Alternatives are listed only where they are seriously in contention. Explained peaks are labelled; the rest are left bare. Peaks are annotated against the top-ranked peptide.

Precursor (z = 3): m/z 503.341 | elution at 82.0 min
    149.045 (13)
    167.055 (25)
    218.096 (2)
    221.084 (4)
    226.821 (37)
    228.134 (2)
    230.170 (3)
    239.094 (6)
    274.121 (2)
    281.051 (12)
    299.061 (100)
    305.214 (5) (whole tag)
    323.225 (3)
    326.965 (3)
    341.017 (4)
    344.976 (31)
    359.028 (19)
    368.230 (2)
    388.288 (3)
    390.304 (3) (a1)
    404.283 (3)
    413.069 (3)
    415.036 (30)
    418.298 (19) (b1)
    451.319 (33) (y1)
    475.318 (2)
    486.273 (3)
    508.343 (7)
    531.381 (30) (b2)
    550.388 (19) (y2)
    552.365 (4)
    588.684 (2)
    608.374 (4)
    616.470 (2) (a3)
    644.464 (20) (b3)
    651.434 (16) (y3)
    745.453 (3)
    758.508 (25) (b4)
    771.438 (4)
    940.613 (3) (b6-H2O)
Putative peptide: (tmtpro)-ILLNVTVK(tmtpro) (confidence 0.99)
Modifications: a TMTpro tag on the N-terminus and a TMTpro tag on K8; Elemental formula: C58[13C]14H128N12[15N]4O17; Intensity explained: 34%; Cleavages seen: 7 of 7; Protein match: Lipoprotein (Bd1463, Q6MN03); Position in protein: 142-149; Organism: Bdellovibrio bacteriovorus; Neutral mass: 1507.001 Da; Stretches of unproven order: none

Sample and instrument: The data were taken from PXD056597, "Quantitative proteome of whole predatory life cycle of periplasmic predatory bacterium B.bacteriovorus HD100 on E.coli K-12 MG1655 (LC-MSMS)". The sample material stems from Bdellovibrio bacteriovorus HD100. Sample details: strain: HD100 and K-12 MG1655; material: cell pellet; genotype: wild type; medium: Ca/HEPES buffer. Digestion protease: trypsin. Source instrument: Orbitrap Fusion Lumos.